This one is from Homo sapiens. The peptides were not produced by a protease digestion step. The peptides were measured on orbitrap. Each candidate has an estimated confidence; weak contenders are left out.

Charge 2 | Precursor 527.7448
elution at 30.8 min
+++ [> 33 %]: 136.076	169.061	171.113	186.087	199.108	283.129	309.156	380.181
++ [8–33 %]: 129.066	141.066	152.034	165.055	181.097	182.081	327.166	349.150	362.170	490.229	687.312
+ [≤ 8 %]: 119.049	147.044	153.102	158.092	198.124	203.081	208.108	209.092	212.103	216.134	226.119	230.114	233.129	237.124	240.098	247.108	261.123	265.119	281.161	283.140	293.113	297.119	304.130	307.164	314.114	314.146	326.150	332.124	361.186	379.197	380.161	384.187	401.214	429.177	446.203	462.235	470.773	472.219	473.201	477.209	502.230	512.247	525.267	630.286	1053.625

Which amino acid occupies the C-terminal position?
Y = tyrosine.

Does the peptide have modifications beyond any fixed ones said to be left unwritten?
The answer is no.

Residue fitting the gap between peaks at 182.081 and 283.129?
Between the peaks lies a gap of 101.048, matching threonine (T), for which the residue mass is 101.048.

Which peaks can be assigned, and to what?
y1+ 182.08, y2+ 283.13, y3+ 380.18, b2+ 186.09, b3+ 349.15, b4+ 446.20, y2-H2O+ 265.12, y3-H2O+ 362.17, y4-H2O+ 490.23, b2-NH3+ 169.06, b3-NH3+ 332.12, b4-NH3+ 429.18, a2+ 158.09, int. PT-CO 171.11, int. PT-H2O 181.10, int. QP-CO 198.12, int. PT 199.11, int. TQ-H2O 212.10, int. QP 226.12, int. TQ 230.11, int. YP-CO 233.13, int. YP 261.12, int. PTQ-H2O 309.16, int. PTQ 327.17, int. PTQPT 525.27, immonium Y 136.08

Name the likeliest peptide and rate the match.
GQYPTQPTY
P(correct): 0.99

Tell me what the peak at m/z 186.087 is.
What appears at m/z 186.087 is b2+, namely the first 2 residues (GQ), charge 1+.

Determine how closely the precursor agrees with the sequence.
The calculated m/z comes out at 527.7456, for an error of -1.6 ppm.